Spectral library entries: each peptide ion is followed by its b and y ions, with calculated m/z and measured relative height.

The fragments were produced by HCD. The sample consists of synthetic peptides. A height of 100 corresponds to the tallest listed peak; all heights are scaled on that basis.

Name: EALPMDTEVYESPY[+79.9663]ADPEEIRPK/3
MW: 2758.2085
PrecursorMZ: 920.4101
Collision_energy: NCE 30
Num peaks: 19
201.087 68 b2
244.166 8 y2
314.171 12 b3
400.267 13 y3
434.748 35 y7++
513.351 14 y4
642.393 13 y5
697.821 57 y11++
741.337 23 y12++
771.436 7 y6
868.489 100 y7
887.382 9 b8
936.924 6 y15++
983.516 15 y8
1054.553 5 y9
1109.483 5 y18++
1223.530 10 y20++
1394.635 18 y11
1481.667 9 y12

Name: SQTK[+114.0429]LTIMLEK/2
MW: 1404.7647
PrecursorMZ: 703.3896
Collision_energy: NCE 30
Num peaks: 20
147.113 30 y1
216.098 79 b2
276.155 33 y2
317.146 15 b3
389.239 33 y3
520.280 49 y4
545.320 8 y8++
559.283 7 b4
595.844 65 y9++
633.364 27 y5
672.367 11 b5
734.412 81 y6
773.415 6 b6
847.496 100 y7
886.499 7 b7
1017.540 6 b8
1089.634 49 y8
1130.624 3 b9
1190.681 79 y9
1259.666 3 b10

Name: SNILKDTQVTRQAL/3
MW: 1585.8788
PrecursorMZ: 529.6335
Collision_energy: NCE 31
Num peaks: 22
132.102 45 y1
202.082 99 b2
203.139 10 y2
294.677 3 y5++
315.166 22 b3
344.211 4 y6++
386.714 6 b7++
428.250 8 b4
487.299 16 y4
580.325 48 y10++
588.346 100 y5
628.852 14 b11++
636.867 81 y11++
687.415 71 y6
692.881 9 b12++
693.409 56 y12++
728.399 17 b13++
750.431 6 y13++
772.420 17 b7
815.473 6 y7
900.479 17 b8
1031.548 21 y9

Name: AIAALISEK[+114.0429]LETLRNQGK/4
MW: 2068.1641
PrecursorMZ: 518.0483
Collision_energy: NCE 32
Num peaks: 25
147.113 2 y1
185.128 20 b2
204.134 3 y2
256.166 27 b3
327.203 3 b4
408.738 2 y7++
440.287 1 b5
446.236 1 y4
473.259 3 y8++
506.274 4 y12+++
529.801 5 y9++
543.969 7 y13+++
581.664 6 y14+++
602.337 4 y5
605.343 3 y15+++
629.022 3 y16+++
650.870 12 y10++
715.392 13 y11++
758.908 100 y12++
815.450 46 y13++
816.469 20 y7
871.992 16 y14++
907.510 4 y15++
945.511 6 y8
1058.595 5 y9

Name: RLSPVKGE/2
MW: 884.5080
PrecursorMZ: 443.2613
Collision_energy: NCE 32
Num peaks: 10
148.060 9 y1
205.082 20 y2
270.192 3 b2
333.177 26 y3
357.224 26 b3
369.735 21 b7++
454.277 4 b4
529.298 3 y5
553.346 100 b5
681.441 26 b6

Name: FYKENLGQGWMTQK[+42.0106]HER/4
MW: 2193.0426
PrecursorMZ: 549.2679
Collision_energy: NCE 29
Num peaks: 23
175.119 10 y1
304.162 14 y2
311.139 9 b2
370.196 3 y5++
420.720 22 y6++
426.716 3 b7++
441.220 20 y3
486.240 57 y7++
568.277 3 b4
579.280 20 y8++
607.790 100 y9++
611.326 29 y4
628.644 20 y15+++
671.820 14 y10++
682.320 21 b5
682.999 12 y16+++
700.330 38 y11++
739.385 20 y5
795.404 11 b6
840.432 42 y6
852.425 4 b7
878.415 9 y14++
971.473 26 y7

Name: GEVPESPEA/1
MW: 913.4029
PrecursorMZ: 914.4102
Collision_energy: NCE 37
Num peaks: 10
187.071 17 b2
219.098 10 y2
286.140 13 b3
316.150 100 y3
383.193 2 b4
403.182 37 y4
512.235 2 b5
599.267 2 b6
629.278 14 y6
728.346 1 y7

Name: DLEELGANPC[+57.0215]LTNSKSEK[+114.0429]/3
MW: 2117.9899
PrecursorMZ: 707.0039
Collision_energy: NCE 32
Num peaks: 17
229.118 61 b2
261.156 22 y1
358.161 40 b3
454.228 5 y7++
477.230 7 y3
487.203 23 b4
605.325 12 y4
639.311 100 y10++
692.357 21 y5
696.333 14 y11++
760.362 11 y13++
806.400 32 y6
907.448 61 y7
1020.532 34 y8
1180.563 17 y9
1277.615 69 y10
1391.658 9 y11

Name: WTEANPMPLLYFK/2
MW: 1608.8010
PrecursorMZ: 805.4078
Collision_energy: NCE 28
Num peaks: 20
147.113 7 y1
288.134 20 b2
294.181 12 y2
417.177 11 b3
457.245 14 y3
488.214 9 b4
504.783 3 y8++
561.804 4 y9++
570.329 8 y4
602.257 14 b5
780.465 35 y6
830.350 2 b7
911.506 8 y7
1008.559 100 y8
1122.602 29 y9
1153.571 3 b10
1193.639 18 y10
1322.681 26 y11
1423.729 8 y12
1463.703 2 b12

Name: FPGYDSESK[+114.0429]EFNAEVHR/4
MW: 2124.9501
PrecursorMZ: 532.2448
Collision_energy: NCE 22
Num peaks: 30
175.119 7 y1
206.127 9 y3++
245.128 17 b2
270.648 5 y4++
306.167 13 y5++
312.178 16 y2
363.188 8 y6++
411.246 36 y3
415.211 8 y9+++
436.722 11 y7++
444.221 24 y10+++
501.244 33 y8++
516.246 34 y12+++
540.289 30 y4
554.589 6 y13+++
580.240 24 b5
611.326 19 y5
627.767 8 b10++
627.950 45 y15+++
660.301 100 y16+++
665.829 33 y10++
667.272 12 b6
725.369 7 y6
758.323 14 b12++
773.866 13 y12++
793.842 11 b13++
796.315 16 b7
831.379 24 y13++
858.363 6 b14++
883.347 7 b8

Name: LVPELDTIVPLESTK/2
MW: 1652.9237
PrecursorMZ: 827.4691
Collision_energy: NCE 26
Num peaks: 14
213.160 3 b2
335.193 2 y3
674.372 19 y6
721.393 100 y13++
768.414 6 b7
770.927 2 y14++
773.440 13 y7
881.498 1 b8
886.524 5 y8
987.572 6 y9
1102.599 8 y10
1215.683 8 y11
1344.726 2 y12
1441.778 7 y13

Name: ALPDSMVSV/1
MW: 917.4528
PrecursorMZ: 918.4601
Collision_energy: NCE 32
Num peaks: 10
185.128 16 b2
205.118 21 y2
304.187 12 y3
397.208 11 b4
484.240 26 b5
522.259 9 y5
615.281 73 b6
714.349 34 b7
734.339 100 y7
801.381 11 b8

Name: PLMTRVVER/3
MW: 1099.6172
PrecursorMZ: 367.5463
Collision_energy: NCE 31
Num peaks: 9
175.119 17 y1
211.144 3 b2
304.162 2 y2
329.703 1 y5++
380.227 6 y6++
403.230 5 y3
445.747 54 y7++
502.298 100 y4
698.402 1 b6